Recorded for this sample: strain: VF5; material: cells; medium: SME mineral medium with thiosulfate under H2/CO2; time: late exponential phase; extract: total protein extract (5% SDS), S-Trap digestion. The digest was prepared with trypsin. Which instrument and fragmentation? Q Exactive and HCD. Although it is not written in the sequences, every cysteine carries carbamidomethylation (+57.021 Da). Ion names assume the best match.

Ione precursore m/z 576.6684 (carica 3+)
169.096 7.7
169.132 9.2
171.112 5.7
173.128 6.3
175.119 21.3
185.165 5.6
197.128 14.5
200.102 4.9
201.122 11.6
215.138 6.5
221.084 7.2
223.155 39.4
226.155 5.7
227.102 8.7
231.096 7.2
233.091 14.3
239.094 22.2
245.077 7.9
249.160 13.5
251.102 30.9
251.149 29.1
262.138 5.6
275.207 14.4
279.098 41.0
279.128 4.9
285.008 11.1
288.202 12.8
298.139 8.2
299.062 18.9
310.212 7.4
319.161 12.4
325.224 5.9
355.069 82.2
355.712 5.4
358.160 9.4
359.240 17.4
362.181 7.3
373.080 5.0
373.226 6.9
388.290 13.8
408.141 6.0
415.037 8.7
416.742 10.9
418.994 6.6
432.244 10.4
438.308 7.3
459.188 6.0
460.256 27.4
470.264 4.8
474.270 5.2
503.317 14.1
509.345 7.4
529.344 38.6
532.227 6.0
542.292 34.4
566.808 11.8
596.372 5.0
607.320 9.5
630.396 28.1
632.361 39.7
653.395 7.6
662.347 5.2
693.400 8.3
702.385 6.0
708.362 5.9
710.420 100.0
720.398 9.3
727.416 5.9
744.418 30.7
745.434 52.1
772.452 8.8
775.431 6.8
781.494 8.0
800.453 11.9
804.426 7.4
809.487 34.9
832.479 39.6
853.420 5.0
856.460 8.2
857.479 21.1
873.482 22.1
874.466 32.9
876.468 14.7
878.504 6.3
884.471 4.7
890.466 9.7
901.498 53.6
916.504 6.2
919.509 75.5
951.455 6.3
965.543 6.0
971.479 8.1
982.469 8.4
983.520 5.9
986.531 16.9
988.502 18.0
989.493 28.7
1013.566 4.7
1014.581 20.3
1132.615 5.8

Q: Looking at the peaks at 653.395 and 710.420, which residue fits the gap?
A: The separation is 57.025, consistent with glycine (G) at residue mass 57.021.

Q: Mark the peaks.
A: 226.155 -> b2; 275.207 -> y2; 310.212 -> int PVI; 325.224 -> b3; 355.712 -> b8++; 358.160 -> int LED; 373.226 -> y6++; 388.290 -> y3; 416.742 -> y7++; 438.308 -> b4; 460.256 -> y8++; 503.317 -> y4; 509.345 -> b5; 566.808 -> y11++; 596.372 -> b6; 632.361 -> y5; 653.395 -> b7; 662.347 -> b14-NH3++; 693.400 -> b8-NH3; 702.385 -> y14++; 710.420 -> b8; 745.434 -> y6; 781.494 -> a9; 800.453 -> y16++; 809.487 -> b9; 832.479 -> y7; 878.504 -> b10-H2O; 901.498 -> y8-H2O; 919.509 -> y8; 965.543 -> b11-H2O; 1132.615 -> y11

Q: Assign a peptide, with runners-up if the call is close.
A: KPVIASGGVSSLEDIKK, secure

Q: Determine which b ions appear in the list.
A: b2, b3, b4, b5, b6, b7, b8 and b9.

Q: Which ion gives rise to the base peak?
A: m/z 710.420 = b8; the first 8 residues (KPVIASGG), charge 1+.

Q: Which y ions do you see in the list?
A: y2, y3, y4, y5, y6, y7, y8, y11, y14 and y16.